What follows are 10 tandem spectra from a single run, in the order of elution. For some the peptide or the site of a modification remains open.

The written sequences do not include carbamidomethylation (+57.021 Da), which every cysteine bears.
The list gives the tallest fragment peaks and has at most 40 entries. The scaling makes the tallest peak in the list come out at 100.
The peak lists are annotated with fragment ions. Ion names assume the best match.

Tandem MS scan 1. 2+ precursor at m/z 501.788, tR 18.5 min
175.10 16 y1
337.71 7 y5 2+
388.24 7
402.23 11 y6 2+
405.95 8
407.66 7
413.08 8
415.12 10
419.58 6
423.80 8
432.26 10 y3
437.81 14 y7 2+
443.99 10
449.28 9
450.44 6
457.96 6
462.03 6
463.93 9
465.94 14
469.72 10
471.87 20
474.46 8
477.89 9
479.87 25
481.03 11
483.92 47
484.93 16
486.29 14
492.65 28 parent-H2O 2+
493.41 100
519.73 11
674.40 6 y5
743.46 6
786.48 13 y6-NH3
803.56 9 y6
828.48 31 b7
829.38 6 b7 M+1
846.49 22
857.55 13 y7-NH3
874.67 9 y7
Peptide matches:
- KAEELTRR (85%)
- something unlisted (15%)
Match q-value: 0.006 | Order not shown by the fragments: E4-L5, T6-R7

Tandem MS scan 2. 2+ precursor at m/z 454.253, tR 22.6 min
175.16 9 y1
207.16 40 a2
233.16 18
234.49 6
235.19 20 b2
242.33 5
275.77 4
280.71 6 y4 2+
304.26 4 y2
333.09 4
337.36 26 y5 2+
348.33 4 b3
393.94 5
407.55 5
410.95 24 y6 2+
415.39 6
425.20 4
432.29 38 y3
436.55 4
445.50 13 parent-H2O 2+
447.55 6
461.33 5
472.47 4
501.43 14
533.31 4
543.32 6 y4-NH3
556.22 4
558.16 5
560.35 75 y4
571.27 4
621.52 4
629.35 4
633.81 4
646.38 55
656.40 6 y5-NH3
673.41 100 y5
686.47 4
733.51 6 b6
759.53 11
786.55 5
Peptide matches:
- SFLKQER (95%)
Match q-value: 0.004 | Order not shown by the fragments: none

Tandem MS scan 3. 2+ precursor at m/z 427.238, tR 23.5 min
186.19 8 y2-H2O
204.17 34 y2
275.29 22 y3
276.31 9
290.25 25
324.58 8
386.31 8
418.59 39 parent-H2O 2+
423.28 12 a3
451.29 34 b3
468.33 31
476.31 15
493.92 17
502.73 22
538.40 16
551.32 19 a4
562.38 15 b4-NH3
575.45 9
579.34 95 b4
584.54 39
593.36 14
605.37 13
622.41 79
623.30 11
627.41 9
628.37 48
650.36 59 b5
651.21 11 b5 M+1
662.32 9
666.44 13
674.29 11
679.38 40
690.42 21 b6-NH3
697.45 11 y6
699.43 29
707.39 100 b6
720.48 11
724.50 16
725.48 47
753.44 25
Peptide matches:
- RFFQAGK (85%)
- something unlisted (15%)
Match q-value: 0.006 | Order not shown by the fragments: none

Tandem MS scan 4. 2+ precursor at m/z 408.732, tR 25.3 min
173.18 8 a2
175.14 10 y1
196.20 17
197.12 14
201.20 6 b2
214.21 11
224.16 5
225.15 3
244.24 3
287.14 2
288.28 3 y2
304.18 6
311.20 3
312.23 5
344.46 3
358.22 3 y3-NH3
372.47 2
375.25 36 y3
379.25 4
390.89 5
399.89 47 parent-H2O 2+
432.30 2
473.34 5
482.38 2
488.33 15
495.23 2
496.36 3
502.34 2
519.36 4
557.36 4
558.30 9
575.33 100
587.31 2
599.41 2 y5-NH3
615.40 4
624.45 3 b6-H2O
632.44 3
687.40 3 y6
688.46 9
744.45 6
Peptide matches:
- EALQSLR (60%)
- something unlisted (40%)

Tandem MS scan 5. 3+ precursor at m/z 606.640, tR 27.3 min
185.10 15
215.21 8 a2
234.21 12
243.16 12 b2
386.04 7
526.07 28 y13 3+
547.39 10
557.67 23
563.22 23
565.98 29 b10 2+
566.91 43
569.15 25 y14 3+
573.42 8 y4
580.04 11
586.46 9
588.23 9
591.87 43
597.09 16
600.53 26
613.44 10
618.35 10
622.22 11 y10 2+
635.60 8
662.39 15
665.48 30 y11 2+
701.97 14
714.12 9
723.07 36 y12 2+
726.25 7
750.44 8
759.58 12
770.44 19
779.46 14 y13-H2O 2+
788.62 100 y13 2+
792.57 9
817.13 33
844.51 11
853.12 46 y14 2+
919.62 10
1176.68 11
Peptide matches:
- IEMDSKPESLDRLER (99%)
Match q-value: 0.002 | Order not shown by the fragments: K6-L10, R12-R15

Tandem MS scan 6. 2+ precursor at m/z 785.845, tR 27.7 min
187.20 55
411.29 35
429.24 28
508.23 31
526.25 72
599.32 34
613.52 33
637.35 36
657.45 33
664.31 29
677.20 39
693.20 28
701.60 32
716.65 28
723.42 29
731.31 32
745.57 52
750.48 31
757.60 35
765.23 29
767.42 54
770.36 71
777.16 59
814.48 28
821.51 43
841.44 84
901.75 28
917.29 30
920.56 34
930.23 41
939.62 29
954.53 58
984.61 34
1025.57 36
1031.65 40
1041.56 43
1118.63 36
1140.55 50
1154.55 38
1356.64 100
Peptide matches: none found

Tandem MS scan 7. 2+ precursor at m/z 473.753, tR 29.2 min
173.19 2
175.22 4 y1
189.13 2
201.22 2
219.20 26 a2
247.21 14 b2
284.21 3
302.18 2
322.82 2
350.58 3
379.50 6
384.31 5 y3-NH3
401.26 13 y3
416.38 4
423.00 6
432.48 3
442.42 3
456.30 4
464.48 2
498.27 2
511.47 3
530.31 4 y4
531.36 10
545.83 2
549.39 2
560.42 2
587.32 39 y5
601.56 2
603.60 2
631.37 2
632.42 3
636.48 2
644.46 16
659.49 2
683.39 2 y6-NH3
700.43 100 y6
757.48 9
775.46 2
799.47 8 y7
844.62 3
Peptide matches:
- FVLGEPER (98%)
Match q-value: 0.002 | Order not shown by the fragments: P6-E7

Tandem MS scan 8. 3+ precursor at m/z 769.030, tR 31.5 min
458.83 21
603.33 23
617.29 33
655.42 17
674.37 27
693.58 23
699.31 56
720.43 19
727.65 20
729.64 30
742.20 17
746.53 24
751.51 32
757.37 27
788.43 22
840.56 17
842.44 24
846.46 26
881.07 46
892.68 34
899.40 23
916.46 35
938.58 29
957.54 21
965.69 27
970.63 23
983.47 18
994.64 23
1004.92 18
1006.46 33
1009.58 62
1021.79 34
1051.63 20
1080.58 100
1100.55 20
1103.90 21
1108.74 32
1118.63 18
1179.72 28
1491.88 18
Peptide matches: no reliable match

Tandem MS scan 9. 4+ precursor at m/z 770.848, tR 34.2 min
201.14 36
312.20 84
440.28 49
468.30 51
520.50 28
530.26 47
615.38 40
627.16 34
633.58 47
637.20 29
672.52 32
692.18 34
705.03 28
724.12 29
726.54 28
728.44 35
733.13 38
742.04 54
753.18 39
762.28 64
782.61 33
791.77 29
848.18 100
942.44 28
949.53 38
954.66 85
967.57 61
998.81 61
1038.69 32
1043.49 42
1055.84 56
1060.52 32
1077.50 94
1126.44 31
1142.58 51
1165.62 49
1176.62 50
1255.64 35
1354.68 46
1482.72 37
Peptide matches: no confident match

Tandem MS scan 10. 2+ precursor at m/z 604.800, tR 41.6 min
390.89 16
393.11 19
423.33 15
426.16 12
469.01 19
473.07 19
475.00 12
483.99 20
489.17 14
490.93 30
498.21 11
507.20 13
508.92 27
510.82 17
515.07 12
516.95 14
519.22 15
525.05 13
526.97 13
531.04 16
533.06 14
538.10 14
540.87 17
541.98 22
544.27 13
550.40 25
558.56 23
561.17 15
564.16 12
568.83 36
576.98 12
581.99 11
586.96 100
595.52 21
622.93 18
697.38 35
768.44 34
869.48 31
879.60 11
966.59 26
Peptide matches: unidentified

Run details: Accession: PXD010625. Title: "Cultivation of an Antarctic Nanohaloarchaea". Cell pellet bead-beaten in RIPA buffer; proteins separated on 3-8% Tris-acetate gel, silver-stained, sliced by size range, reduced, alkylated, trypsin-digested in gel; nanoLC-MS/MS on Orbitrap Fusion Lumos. Conditions of this sample: run type: fraction series; organism: Candidatus Nanohaloarchaeum antarcticus with Halorubrum lacusprofundi (enrichment co-culture); material: cells (whole cell protein extract); extract: SDS-PAGE gel slice, in-gel trypsin digest; fraction: gel slice 95-175 kDa. Peptides were produced with trypsin as the protease. Run on Orbitrap Fusion Lumos. Fragments were measured at unit resolution, so match them within 0.5 m/z.